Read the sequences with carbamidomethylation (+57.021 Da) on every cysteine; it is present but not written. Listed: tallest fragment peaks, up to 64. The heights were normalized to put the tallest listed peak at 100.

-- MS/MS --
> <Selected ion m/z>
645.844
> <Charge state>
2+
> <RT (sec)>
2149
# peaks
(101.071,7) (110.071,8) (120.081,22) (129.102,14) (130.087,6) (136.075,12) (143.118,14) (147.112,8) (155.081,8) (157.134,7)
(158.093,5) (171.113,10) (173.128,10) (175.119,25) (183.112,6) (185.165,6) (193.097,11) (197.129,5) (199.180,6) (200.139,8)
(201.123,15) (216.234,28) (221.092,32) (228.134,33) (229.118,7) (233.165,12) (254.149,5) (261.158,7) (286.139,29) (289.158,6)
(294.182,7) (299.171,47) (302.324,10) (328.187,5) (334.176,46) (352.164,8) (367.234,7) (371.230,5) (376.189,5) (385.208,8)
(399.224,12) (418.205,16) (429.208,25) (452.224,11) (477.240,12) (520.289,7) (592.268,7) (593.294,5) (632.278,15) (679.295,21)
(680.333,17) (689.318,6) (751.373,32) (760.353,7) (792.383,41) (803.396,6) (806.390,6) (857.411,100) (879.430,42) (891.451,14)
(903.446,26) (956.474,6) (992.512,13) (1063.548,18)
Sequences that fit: {"INALQASFEAAR": "99%"}
Modifications: none | Calculated monoisotopic mass: 1289.6728 Da | Share of listed intensity explained: 31% | Protein match: T-complex protein 1 subunit eta (QR46_4225, A0A132NPW7) | Protein positions: 517-528 | Protein's organism: Giardia duodenalis
Marked peaks:
101.071 imm(Q)
120.081 imm(F)
158.093 y_1-NH3
175.119 y_1
200.139 a_2
228.134 b_2
299.171 b_3
376.189 y_7^2+
429.208 y_4-NH3
680.333 y_6
751.373 y_7
879.430 y_8
956.474 b_9-H2O
992.512 y_9
1063.548 y_10

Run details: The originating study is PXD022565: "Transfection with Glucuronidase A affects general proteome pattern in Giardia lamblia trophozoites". The origin of the sample is Giardia duodenalis assemblage B. The study tests how stable transfection with a plasmid expressing a foreign gene (E. coli glucuronidase A, GusA, with a puromycin resistance marker) changes the whole proteome of Giardia lamblia WBC6 trophozoites. Untransfected and GusA-transfected trophozoites were compared by label-free shotgun proteomics with three biological replicates each and three repeat injections. Sample conditions: strain: WBC6; material: trophozoites; genotype: wild type (untransfected); medium: modified TYI-S-33. Digestion enzyme: trypsin. The mass spectrometer used was Q Exactive HF, with HCD as the fragmentation method.